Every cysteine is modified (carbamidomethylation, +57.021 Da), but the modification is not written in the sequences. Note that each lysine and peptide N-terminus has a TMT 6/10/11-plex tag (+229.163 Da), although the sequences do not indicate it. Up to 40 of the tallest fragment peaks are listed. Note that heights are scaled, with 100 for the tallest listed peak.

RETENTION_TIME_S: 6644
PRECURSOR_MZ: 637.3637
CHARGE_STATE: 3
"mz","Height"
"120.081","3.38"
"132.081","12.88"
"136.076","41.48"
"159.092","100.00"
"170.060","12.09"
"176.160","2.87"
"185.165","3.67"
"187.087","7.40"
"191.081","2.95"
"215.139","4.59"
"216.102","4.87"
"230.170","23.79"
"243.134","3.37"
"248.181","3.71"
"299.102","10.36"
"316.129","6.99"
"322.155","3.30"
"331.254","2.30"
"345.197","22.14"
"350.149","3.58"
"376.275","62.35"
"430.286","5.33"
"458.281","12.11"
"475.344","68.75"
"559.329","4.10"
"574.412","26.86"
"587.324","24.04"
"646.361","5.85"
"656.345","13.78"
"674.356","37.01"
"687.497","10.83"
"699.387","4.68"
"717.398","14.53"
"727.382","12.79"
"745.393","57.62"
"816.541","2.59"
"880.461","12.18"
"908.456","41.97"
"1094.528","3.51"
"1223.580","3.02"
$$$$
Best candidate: DIESAYWELVVK - 99%
Molecular formula: C84[13C]8H142N16[15N]2O25
Monoisotopic mass: 1909.0603 Da
Neutral mass: 1909.069 Da
Residues the ladder does not order: none
Fragment ions: 159.092: imm. W, 475.344: y2, 376.275: y1, 745.393: b5, 908.456: b6, 136.076: imm. Y, 674.356: b4, 574.412: y3, 587.324: b3, 230.170: cleaved tag, 345.197: b1, 717.398: a5, 656.345: b4-H2O, 727.382: b5-H2O, 880.461: a6, 458.281: b2, 687.497: y4, 316.129: internal WE, 646.361: a4, 430.286: a2, 215.139: internal IE-CO, 559.329: a3, 350.149: internal YW, 1094.528: b7, 243.134: internal IE, 322.155: internal YW-CO, 1223.580: b8, 816.541: y5

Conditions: Peptides were produced with trypsin as the protease. Run on Q Exactive, fragmented with HCD.